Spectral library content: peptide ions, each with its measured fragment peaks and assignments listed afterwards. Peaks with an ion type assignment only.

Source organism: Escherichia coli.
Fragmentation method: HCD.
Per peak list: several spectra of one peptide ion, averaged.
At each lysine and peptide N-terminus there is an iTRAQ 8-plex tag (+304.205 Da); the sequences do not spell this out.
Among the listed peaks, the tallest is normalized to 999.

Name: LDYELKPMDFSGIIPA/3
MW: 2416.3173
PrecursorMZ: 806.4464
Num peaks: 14
102.056 62 E immonium
104.054 54 M immonium
136.077 285 Y immonium
187.109 999 y2
305.211 161 cleaved tag
344.129 57 PMD internal
418.298 138 b1
533.326 169 b2
685.912 169 b6 2+
825.431 58 b4
857.482 78 b9 2+
938.516 47 b5
1003.040 138 b12 2+
1059.588 66 b13 2+
Estimated confidence: confident

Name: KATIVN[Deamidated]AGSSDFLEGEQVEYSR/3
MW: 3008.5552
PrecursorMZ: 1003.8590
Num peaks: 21
136.077 122 Y immonium
175.121 473 y1
305.212 444 cleaved tag
369.261 402 b1 2+
404.778 127 b2 2+
425.218 188 y3
446.298 330 b3-H2O 2+
455.304 726 b3 2+
511.850 670 b4 2+
512.345 261 b4 2+ isotope
561.380 331 b5 2+
618.895 999 b6 2+
781.383 189 y6
827.470 609 b11 2+
967.457 699 y8
1096.509 336 y9
1209.583 264 y10
1356.644 257 y11
1558.704 107 y13
1773.776 205 y16
1888.821 115 y17
Estimated confidence: confident

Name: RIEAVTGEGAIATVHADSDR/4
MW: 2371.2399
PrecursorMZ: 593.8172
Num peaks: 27
102.056 140 E immonium
110.072 999 H immonium
158.093 72 y1-NH3
175.120 531 y1
187.073 100 GE internal
209.105 86 HA internal
244.094 97 GEG internal
305.211 152 cleaved tag
350.656 323 y6 2+
352.225 79 b3 2+
377.181 255 y3
387.744 86 b4 2+
437.277 107 b5 2+
487.802 122 b6 2+
492.208 118 y4
516.313 212 b7 2+
563.245 364 y5
580.834 205 b8 2+
609.346 952 b9 2+
644.865 688 b10 2+
700.305 390 y6
701.408 149 b11 2+
799.371 104 y7
873.550 87 b5
900.424 117 y8
971.462 127 y9
1288.720 104 b10
Estimated confidence: confident